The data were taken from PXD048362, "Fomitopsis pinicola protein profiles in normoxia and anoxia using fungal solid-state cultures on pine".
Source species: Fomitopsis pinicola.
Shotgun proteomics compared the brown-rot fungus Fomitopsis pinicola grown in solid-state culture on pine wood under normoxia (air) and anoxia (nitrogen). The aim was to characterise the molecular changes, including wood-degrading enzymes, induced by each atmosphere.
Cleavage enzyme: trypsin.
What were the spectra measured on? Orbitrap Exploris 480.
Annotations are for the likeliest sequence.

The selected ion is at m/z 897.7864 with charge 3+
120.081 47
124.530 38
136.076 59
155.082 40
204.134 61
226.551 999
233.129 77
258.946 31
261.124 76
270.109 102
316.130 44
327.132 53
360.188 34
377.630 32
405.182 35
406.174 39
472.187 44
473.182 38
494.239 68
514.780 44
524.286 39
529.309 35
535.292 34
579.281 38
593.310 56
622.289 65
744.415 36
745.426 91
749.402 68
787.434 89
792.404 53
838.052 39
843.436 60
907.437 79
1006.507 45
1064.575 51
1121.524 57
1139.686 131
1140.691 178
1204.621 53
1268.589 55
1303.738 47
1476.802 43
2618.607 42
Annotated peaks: 907.44 y8 | 749.40 b7 | 494.24 y4 | 622.29 int PYVFD | 843.44 b15++ | 136.08 imm Y | 1121.52 y10 | 593.31 y5 | 1268.59 y11 | 792.40 y7 | 1064.58 b10 | 120.08 imm F | 1006.51 y9 | 524.29 b10-NH3++ | 406.17 y3-NH3 | 579.28 b5 | 529.31 y5-CH4SO
Matches:
- EAHQLGLLTTPYVFDVDQAVAM(+15.99)TR - 0.90
Formula: C119H187N31O38S
Mass error: -0.0 ppm
Explained intensity: 27%
Cleavages seen: 10 of 23
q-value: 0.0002
Protein match: TIM-barrel domain-containing protein (FOMPIDRAFT_1019943, S8DTQ8)
Protein positions: 152-175
Observed mass: 2690.337 Da
Order taken from the database: E1-L5, G6-L7, L8-T10, P11-V13, Q18-A19, A21-R24